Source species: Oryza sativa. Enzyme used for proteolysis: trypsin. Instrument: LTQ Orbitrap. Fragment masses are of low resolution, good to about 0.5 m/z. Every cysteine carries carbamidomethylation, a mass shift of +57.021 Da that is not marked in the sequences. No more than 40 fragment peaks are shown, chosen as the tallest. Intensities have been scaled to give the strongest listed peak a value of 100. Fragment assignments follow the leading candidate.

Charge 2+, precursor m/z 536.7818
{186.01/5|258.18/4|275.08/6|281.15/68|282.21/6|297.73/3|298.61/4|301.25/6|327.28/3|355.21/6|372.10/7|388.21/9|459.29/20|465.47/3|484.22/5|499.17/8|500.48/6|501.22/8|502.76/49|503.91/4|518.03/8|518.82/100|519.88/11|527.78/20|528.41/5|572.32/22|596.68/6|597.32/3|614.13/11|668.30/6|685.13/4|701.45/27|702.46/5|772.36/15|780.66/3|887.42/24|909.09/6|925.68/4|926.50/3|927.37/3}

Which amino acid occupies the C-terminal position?
Lysine (K)

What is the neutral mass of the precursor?
Result 1071.549 Da; calc: (m/z − 1.00728) × 2.

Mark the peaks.
186.01 = b2, 258.18 = y2-NH3, 275.08 = y2, 355.21 = b4-NH3, 372.10 = b4, 388.21 = y3, 459.29 = y4, 484.22 = b5-NH3, 501.22 = b5 or y9++, 527.78 = precursor-H2O++, 572.32 = y5, 597.32 = b6-NH3, 614.13 = b6, 668.30 = b7-NH3, 685.13 = b7, 701.45 = y6, 702.46 = y6 isotope, 772.36 = y7, 887.42 = y8

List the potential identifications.
ANDAELALQK
Confidence: 99%